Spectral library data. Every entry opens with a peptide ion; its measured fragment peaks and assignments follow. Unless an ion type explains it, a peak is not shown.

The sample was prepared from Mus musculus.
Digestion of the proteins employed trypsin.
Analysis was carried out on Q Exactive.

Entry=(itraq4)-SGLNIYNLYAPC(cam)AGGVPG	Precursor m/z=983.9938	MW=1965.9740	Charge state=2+
m/z  rel. int.  annotation
136.076  0.28  imm(Y)
145.108  0.21  tag ion
173.092  0.94  y2
329.128  0.20  APC(cam) internal
374.252  0.13  a3
386.149  0.07  PC(cam)AG internal
391.197  0.07  NIY internal
402.246  0.23  b3
443.170  0.12  PC(cam)AGG internal
516.289  1.00  b4
542.239  0.10  PC(cam)AGGV internal
601.380  0.25  a5
629.374  0.71  b5
792.438  0.29  b6
878.482  0.09  a7
889.459  0.07  b7-NH3
906.481  0.62  b7
907.484  0.65  b7 isotope
1019.564  0.43  b8
1020.568  0.45  b8 isotope
1182.629  0.10  b9
1183.625  0.14  b9 isotope
1253.663  0.07  b10
$$$$
Probability correct: 99%